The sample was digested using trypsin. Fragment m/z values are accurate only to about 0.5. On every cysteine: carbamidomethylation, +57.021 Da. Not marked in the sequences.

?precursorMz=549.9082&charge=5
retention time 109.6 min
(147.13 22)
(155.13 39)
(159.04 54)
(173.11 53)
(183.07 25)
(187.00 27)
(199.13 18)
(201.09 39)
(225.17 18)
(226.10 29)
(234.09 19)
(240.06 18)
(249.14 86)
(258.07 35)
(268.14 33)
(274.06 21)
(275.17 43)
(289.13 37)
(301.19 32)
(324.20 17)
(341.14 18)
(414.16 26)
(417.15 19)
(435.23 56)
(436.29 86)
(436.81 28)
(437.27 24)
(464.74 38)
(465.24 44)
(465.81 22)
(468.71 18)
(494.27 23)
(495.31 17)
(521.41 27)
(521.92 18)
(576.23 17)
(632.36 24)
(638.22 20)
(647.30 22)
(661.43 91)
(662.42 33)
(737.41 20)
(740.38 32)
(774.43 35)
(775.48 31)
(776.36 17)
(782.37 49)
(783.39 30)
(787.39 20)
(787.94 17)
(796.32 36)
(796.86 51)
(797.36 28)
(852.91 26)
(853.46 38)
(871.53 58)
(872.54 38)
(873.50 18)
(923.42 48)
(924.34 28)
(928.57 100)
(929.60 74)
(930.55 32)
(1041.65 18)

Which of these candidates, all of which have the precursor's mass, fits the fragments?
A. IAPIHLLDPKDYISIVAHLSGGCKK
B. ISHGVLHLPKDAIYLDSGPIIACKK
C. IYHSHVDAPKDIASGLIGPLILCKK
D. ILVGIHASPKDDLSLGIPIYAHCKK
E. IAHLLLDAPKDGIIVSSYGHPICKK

IYHSHVDAPKDIASGLIGPLILCKK, choice C.

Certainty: very strong
Assignments:
147.13 → y_1
275.17 → y_2
435.23 → y_3
661.43 → y_5
774.43 → y_6
871.53 → y_7
436.29 → y_7 2+
928.57 → y_8
464.74 → y_8 2+
1041.65 → y_9
521.41 → y_9 2+
576.23 → y_16 3+
414.16 → b_3
638.22 → b_5
737.41 → b_6
923.42 → b_8
796.86 → b_15 2+
852.91 → b_16 2+
787.39 → b_15-H2O 2+
249.14 → a_2
632.36 → b_11 2+ or y_18 3+
662.42 → y_5 iso1
872.54 → y_7 iso1
924.34 → b_8 iso1
929.60 → y_8 iso1